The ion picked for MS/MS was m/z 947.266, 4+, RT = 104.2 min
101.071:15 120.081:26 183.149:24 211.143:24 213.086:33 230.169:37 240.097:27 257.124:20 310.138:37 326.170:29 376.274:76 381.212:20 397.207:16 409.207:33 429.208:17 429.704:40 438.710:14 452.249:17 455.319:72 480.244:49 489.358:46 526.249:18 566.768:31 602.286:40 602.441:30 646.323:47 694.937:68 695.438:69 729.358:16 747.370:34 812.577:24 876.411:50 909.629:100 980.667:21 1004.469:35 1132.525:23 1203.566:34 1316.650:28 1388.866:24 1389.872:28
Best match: [+229.1629]-TEADTEQQALPLPDLAEQFAPPDVAPPLLIK[+229.1629] 90%
PTMs: a TMT 6/10/11-plex tag on the N-terminus and a TMT 6/10/11-plex tag on K31
Chemical formula: C167[13C]8H279N37[15N]2O53
Calculated mass: 3785.0545 Da
Share of listed intensity explained: 85%
Protein: Phosphatidylinositol 3-kinase regulatory subunit alpha (Pik3r1, P26450)
Residues: 104-134
Neutral mass: 3785.035 Da
Order not fixed by the main ion series: T1-D4, P11-A20, P21-V24, P27-L28
Ion assignments: y_1 376.274 | y_2 489.358 | y_3 602.441 | y_5 812.577 | y_6 909.629 | y_6^2+ 455.319 | y_7 980.667 | y_11 1388.866 | y_11^2+ 694.937 | b_4 646.323 | b_5 747.370 | b_6 876.411 | b_7 1004.469 | b_8 1132.525 | b_9 1203.566 | b_10 1316.650 | b_5-18 729.358 | int. LP-28 183.149 | int. LP 211.143 | int. PD 213.086 | int. QQ 257.124 | int. PPD 310.138 | int. LPD 326.170 | int. PDLA 397.207 | int. PPDV 409.207 | int. PPDVA 480.244 | int. PDLAE 526.249 | Imm-Q 101.071 | Imm-F 120.081 | tag ion 230.169 | y_11^2+ isotope 695.438 | y_11 isotope 1389.872

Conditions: Taxonomy: Mus musculus. The sample: material: CD4+ T cell blasts; extract: streptavidin affinity purification; mixed: p110δ-AviTag vs control pull-down, unstimulated vs TCR-stimulated. Proteins were digested with trypsin. Recorded with HCD fragmentation (instrument: Q Exactive Plus).